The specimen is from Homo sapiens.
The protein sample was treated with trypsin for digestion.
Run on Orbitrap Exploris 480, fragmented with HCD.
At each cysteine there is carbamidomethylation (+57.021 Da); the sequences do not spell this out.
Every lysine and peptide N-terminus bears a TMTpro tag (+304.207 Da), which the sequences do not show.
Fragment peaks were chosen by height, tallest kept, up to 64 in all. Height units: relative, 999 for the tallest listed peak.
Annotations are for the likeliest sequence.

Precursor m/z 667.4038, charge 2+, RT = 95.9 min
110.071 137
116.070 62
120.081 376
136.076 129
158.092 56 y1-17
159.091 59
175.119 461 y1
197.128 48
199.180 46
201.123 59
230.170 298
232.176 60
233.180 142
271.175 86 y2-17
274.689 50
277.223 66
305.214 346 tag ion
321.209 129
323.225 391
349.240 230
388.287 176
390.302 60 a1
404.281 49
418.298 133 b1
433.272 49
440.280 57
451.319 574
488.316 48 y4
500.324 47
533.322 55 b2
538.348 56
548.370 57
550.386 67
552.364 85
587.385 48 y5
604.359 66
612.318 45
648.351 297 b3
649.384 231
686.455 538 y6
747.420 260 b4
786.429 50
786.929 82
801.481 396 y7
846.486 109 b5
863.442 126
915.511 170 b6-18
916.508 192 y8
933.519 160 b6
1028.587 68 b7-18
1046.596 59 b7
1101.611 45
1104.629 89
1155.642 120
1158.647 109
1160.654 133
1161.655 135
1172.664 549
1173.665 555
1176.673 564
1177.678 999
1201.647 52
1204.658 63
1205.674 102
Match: IDDVVSLIR
Estimated probability: 99%
PTMs: only the fixed ones
Formula: C53[13C]7H105N13[15N]2O18
Theoretical neutral mass: 1332.7938 Da
Share of listed intensity explained: 32%
Bonds covered: 8 of 8
Source protein: Complement component C9 (C9, P02748)